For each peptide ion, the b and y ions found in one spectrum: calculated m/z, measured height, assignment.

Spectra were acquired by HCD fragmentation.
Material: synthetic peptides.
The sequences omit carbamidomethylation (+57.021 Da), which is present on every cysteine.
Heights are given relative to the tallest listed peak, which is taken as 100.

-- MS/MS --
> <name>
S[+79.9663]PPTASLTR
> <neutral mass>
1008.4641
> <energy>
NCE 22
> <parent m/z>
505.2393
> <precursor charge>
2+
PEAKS
175.119  4 y1
265.058  4 b2
276.167  5 y2
362.111  2 b3
373.214  46 y7^2+
389.251  4 y3
421.740  26 y8^2+
463.159  2 b4
476.283  21 y4
534.196  2 b5
547.320  16 y5
648.367  74 y6
745.420  100 y7

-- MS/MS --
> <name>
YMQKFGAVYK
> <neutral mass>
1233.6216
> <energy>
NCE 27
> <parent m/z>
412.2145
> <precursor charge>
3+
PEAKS
147.113  36 y1
276.136  5 b4^2+
295.111  10 b2
310.176  51 y2
342.689  3 y6^2+
406.737  18 y7^2+
409.245  15 y3
423.170  5 b3
470.766  18 y8^2+
480.282  13 y4
536.286  100 y9^2+
537.303  64 y5
684.372  77 y6
812.466  51 y7
826.392  5 b7
925.460  5 b8
940.525  5 y8

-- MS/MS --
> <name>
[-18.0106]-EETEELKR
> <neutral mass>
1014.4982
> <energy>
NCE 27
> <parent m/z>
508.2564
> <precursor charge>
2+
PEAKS
175.119  50 y1
241.082  10 b2
303.214  50 y2
337.695  22 y5^2+
342.130  43 b3
388.219  100 y6^2+
416.298  73 y3
471.172  28 b4
545.341  80 y4
600.215  21 b5
674.383  20 y5
775.431  12 y6
841.394  10 b7

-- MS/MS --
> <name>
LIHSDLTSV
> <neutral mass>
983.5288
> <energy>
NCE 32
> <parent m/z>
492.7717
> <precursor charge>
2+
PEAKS
118.086  56 y1
205.118  100 y2
227.175  3 b2
283.650  3 b5^2+
306.166  3 y3
364.234  34 b3
390.716  1 b7^2+
451.266  10 b4
566.293  55 b5
679.377  41 b6
780.425  18 b7
867.457  8 b8

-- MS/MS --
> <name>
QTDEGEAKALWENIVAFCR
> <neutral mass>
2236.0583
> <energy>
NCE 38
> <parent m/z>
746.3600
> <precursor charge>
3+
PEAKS
175.119  21 y1
230.114  7 b2
335.150  10 y2
345.140  2 b3
474.183  2 b4
482.218  23 y3
553.255  72 y4
652.324  100 y5
654.332  5 y10^2+
765.408  21 y6
879.451  39 y7
930.416  2 b9
1008.493  30 y8
1194.572  25 y9
1307.656  12 y10
1378.694  11 y11

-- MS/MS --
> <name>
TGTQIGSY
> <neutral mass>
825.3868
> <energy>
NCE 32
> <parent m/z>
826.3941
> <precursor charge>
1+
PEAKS
159.076  33 b2
182.081  8 y1
260.124  23 b3
326.135  11 y3
388.183  100 b4
439.219  13 y4
501.267  32 b5
558.288  5 b6
567.277  3 y5
645.320  5 b7

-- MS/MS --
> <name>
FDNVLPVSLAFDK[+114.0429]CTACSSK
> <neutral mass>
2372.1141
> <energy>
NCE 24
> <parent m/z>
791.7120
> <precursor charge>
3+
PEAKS
263.103  7 b2
321.177  2 y3
377.146  14 b3
476.214  17 b4
481.208  2 y4
552.245  1 y5
589.298  10 b5
653.292  2 y6
694.800  2 y11^2+
751.342  2 y12^2+
794.858  6 y13^2+
813.323  3 y7
892.919  100 y15^2+
949.461  54 y16^2+
998.995  5 y17^2+
1055.461  3 y8
1056.017  9 y18^2+
1113.530  3 y19^2+
1114.012  4 b19^2+
1170.488  3 y9
1317.556  5 y10
1388.593  4 y11
1588.709  1 y13

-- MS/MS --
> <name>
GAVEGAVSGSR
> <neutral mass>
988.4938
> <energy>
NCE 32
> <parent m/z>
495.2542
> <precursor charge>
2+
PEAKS
129.066  4 b2
175.119  4 y1
228.134  21 b3
262.151  1 y2
319.172  9 y3
357.177  6 b4
406.204  32 y4
431.225  2 y9^2+
485.235  3 b6
505.273  24 y5
576.310  16 y6
633.331  100 y7
762.374  72 y8
861.442  5 y9

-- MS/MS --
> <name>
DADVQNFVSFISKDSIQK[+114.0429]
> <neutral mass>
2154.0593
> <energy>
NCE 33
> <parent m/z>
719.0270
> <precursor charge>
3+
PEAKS
187.071  48 b2
261.156  52 y1
302.098  100 b3
389.214  15 y2
401.167  13 b4
502.298  4 y3
529.225  3 b5
590.322  4 y9^2+
633.838  4 y10^2+
683.372  5 y11^2+
704.357  6 y5
756.906  5 y12^2+
790.337  5 b7
813.928  3 y13^2+
832.452  11 y6
919.484  43 y7
1032.568  20 y8
1179.637  11 y9
1266.669  35 y10
1365.737  11 y11
1512.806  4 y12

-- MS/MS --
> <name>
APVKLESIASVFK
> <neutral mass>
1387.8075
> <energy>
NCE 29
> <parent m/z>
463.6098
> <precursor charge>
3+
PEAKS
147.113  16 y1
169.097  12 b2
197.128  8 y3^2+
240.644  3 y4^2+
268.166  4 b3
276.163  8 y5^2+
294.181  41 y2
332.705  1 y6^2+
363.213  6 b7^2+
393.250  13 y3
396.261  3 b4
419.755  3 b8^2+
480.282  46 y4
509.345  4 b5
551.319  100 y5
561.332  34 y10^2+
610.866  26 y11^2+
638.387  5 b6
659.392  34 y12^2+
664.403  13 y6
725.419  33 b7
751.435  19 y7
838.503  7 b8
880.477  17 y8
993.562  28 y9
996.572  1 b10
1121.656  8 y10

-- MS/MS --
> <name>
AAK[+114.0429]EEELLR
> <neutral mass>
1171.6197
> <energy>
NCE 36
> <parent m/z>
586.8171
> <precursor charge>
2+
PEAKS
143.081  7 b2
175.119  24 y1
288.203  11 y2
385.219  17 b3
401.287  12 y3
515.780  7 y7^2+
530.330  16 y4
659.372  42 y5
788.415  100 y6
1030.553  19 y7

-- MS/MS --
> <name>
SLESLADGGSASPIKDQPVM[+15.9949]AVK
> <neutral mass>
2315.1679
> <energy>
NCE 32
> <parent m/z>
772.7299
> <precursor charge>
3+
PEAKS
147.113  11 y1
201.123  100 b2
246.181  9 y2
317.218  12 y3
330.166  29 b3
417.198  18 b4
464.254  11 y4
516.281  2 y9^2+
530.282  4 b5
601.319  2 b6
621.350  15 y11^2+
660.375  17 y6
664.866  11 y12^2+
700.384  5 y13^2+
716.346  2 b7
743.900  6 y14^2+
772.411  17 y15^2+
788.433  7 y7
800.922  42 y16^2+
858.435  46 y17^2+
877.434  2 b18^2+
893.954  76 y18^2+
903.460  11 y8
950.496  19 y19^2+
994.012  34 y20^2+
1000.486  2 b20^2+
1031.555  9 y9
1058.533  26 y21^2+
1144.639  1 y10
1241.692  19 y11
1328.724  8 y12
1399.761  3 y13

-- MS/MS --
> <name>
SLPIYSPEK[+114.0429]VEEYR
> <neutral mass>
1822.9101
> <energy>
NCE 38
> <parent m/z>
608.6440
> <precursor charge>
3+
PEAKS
175.119  27 y1
201.123  38 b2
298.176  6 b3
338.182  78 y2
467.225  41 y3
469.241  25 y6^2+
582.288  67 y8^2+
596.267  100 y4
625.804  7 y9^2+
695.336  98 y5
937.474  29 y6
1066.516  21 y7
1163.569  75 y8
1250.601  40 y9
1413.664  46 y10

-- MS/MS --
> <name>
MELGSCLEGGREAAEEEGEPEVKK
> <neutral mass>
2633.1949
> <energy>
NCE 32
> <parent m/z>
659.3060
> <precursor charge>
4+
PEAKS
147.113  9 y1
261.090  100 b2
275.208  18 y2
300.689  18 y5^2+
374.174  10 b3
374.276  12 y3
393.721  3 y7^2+
431.196  2 b4
458.243  4 y8^2+
518.228  1 b5
522.764  5 y9^2+
572.280  2 y16^3+
587.285  5 y10^2+
595.768  1 b11^2+
600.372  69 y5
615.294  2 y17^3+
622.804  2 y11^2+
652.988  2 y18^3+
678.259  4 b6
695.808  3 b13^2+
706.332  10 y19^3+
722.844  1 y13^2+
729.414  4 y6
731.327  4 b14^2+
735.343  5 y20^3+
754.350  17 y21^3+
786.436  39 y7
792.045  24 y22^3+
795.848  5 b15^2+
829.405  13 y15^2+
835.059  3 y23^3+
857.916  53 y16^2+
860.369  3 b16^2+
915.478  20 y8
922.437  66 y17^2+
978.979  34 y18^2+
1044.521  13 y9
1058.994  13 y19^2+
1102.510  9 y20^2+
1131.021  28 y21^2+
1173.563  7 y10
1244.600  4 y11
1444.680  1 y13
1590.689  1 b15